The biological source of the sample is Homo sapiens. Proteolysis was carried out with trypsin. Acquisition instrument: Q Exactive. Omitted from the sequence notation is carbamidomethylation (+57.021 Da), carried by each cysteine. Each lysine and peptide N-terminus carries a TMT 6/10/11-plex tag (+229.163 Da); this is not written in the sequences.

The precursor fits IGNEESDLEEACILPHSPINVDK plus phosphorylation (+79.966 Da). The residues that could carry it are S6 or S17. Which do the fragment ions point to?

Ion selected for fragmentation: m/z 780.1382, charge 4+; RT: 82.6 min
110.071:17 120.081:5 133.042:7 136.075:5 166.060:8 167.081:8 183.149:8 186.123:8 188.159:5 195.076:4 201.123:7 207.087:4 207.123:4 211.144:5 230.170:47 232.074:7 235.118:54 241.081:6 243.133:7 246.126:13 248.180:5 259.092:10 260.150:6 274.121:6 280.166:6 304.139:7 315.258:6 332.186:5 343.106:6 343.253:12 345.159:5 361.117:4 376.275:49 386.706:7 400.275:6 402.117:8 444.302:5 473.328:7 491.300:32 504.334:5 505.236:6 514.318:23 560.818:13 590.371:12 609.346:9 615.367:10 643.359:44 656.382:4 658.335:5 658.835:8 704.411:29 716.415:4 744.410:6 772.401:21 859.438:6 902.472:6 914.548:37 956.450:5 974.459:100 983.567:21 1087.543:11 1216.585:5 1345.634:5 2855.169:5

S17 accounts for b_6+ at 859.438, b_7+ at 974.459 and b_8+ at 1087.543, which S6 cannot do. Result: site S17, IGNEESDLEEACILPHS(+79.97)PINVDK.

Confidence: very high, 99%
Explained peaks: immonium H = 110.07; immonium C(cam) = 133.04; internal LP-CO = 183.15; internal PH-CO = 207.12; internal LP = 211.14; intact tag = 230.17; internal AC = 232.07; internal PH = 235.12; internal EE-H2O = 241.08; internal LE = 243.13; internal CI-CO = 246.13; internal EE = 259.09; internal CI = 274.12; a_1+ = 315.26; internal EAC-H2O = 343.11; b_1+ = 343.25; internal ACI = 345.16; internal EAC = 361.12; y_1+ = 376.28; b_2+ = 400.28; internal PHS(+79.97) = 402.12; y_2+ = 491.30; b_3+ = 514.32; y_8-H3PO4++ = 560.82; y_3+ = 590.37; y_9-H3PO4++ = 609.35; a_4+ = 615.37; b_4+ = 643.36; y_9++ = 658.34; y_4+ = 704.41; a_5+ = 744.41; b_5+ = 772.40; b_6+ = 859.44; y_6+ = 914.55; b_7-H2O+ = 956.45; b_7+ = 974.46; y_7-H3PO4+ = 983.57; b_8+ = 1087.54; b_9+ = 1216.59; b_10+ = 1345.63